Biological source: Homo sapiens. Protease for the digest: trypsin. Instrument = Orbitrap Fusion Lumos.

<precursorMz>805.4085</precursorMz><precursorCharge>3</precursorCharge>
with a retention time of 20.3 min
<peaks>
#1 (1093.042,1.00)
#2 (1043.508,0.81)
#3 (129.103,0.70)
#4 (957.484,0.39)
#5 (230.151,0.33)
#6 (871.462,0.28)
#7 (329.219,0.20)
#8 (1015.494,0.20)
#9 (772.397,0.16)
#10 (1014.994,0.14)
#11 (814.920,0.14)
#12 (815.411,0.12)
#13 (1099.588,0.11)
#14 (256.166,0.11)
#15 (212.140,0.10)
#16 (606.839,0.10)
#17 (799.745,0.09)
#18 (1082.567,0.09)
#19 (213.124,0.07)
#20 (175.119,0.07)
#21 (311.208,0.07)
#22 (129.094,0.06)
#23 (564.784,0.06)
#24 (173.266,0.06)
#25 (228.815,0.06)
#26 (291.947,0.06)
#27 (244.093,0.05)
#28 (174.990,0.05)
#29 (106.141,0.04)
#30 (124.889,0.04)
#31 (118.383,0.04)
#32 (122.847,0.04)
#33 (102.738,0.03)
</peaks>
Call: TKVGDGDLSAEEIPENEVSLRR
Probability: 0.90
Mods: none; Elemental formula: C100H168N30O39; Calculated monoisotopic mass: 2413.2085 Da; Share of listed intensity explained: 70%; Bonds covered: 9 of 21; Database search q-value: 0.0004; Taxon: Homo sapiens; Order taken from the database: T1-K2, G6-D7, S9-E12, P14-R21
Interpreted peaks:
- y1, 175.119
- b2-H2O, 212.140
- b2-NH3, 213.124
- b2, 230.151
- int EN, 244.093
- b3-H2O, 311.208
- b3, 329.219
- y10^2+, 606.839
- y14^2+, 814.920
- y15^2+, 871.462
- y17^2+, 957.484
- y18^2+, 1014.994
- y18^2+ 13C, 1015.494
- y19^2+, 1043.508
- y9-NH3, 1082.567
- y20^2+, 1093.042
- y9, 1099.588